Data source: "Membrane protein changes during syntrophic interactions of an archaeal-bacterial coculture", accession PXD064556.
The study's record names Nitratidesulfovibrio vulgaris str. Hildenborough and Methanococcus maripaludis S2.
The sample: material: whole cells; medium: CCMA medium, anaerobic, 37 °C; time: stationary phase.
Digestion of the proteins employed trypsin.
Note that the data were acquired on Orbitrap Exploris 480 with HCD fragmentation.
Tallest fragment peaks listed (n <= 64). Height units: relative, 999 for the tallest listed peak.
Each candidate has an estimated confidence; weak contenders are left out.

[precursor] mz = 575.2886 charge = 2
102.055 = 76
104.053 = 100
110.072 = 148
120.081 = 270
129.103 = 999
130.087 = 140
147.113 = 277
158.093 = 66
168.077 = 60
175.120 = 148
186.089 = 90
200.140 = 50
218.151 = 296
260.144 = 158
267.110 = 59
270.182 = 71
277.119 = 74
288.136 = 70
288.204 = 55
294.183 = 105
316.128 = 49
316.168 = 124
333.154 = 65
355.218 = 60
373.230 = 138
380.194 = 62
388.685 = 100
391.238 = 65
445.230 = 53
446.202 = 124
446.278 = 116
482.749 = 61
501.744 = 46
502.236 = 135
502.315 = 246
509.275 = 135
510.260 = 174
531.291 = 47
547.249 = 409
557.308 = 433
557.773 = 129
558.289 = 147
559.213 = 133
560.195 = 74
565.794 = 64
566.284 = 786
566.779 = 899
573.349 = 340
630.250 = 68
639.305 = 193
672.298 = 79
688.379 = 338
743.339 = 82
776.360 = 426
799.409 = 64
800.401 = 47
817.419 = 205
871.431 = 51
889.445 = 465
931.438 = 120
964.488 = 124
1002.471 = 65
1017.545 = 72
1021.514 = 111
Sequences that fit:
1. QGFEDAGAARK: 0.98
Modified residues: none | Formula: C48H76N16O17 | Share of listed intensity explained: 53% | Bonds covered: 7 of 10 | Protein's organism: Methanococcus maripaludis | Neutral mass: 1148.563 Da
Assignments: 147.113 is y_1, 502.315 is y_5, 573.349 is y_6, 688.379 is y_7, 817.419 is y_8, 964.488 is y_9, 482.749 is y_9²⁺, 1021.514 is y_10, 186.089 is b_2, 333.154 is b_3, 502.236 is b_10²⁺, 129.103 is y_1-H2O, 130.087 is y_1-NH3, 799.409 is y_8-H2O, 800.401 is y_8-NH3, 168.077 is b_2-H2O, 316.128 is b_3-NH3, 559.213 is b_5-H2O, 560.195 is b_5-NH3, 630.250 is b_6-H2O, 158.093 is a_2, 566.284 is precursor-H2O²⁺, 566.779 is precursor-NH3²⁺, 277.119 is internal-FE, 102.055 is imm(E), 120.081 is imm(F)
Apparently also in the isolation window: MKLHEYEAK (2+, m/z 574.80): 218.151 is y_2, 260.144 is b_2, 373.230 is b_3, 510.260 is y_4, 639.305 is y_5, 776.360 is y_6, 889.445 is y_7, 931.438 is b_7, 1002.471 is b_8, 1017.545 is y_8